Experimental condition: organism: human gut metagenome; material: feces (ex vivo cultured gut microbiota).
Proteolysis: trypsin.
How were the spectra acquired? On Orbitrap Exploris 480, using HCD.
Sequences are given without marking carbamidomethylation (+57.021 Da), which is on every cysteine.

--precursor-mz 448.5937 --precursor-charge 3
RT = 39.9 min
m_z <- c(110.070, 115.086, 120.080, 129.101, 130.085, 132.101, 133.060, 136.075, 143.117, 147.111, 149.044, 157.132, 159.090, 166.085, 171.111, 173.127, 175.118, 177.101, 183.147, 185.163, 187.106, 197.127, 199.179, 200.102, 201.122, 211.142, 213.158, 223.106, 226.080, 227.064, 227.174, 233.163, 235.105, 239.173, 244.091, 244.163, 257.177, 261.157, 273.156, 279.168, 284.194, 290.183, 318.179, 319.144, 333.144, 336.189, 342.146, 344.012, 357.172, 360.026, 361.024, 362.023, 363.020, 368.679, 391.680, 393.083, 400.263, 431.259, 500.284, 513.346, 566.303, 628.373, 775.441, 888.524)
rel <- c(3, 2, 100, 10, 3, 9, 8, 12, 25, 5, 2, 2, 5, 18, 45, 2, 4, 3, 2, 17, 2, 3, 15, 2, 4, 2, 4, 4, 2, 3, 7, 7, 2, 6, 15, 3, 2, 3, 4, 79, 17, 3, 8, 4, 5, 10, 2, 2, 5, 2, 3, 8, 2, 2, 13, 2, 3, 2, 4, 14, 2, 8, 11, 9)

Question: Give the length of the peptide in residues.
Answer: 11 residues in total.

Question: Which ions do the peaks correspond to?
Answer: 120.08 [imm F], 129.10 [y1-H2O], 130.09 [y1-NH3], 147.11 [y1], 185.16 [a2], 213.16 [b2], 244.16 [y2], 257.18 [y4²⁺], 357.17 [int. IDQ], 400.26 [y3], 500.28 [y8-NH3²⁺], 513.35 [y4], 566.30 [y9²⁺], 628.37 [y5], 775.44 [y6], 888.52 [y7]

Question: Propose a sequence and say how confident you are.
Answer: VIDQLFDLRPK, 99%

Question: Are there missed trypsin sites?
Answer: It has none.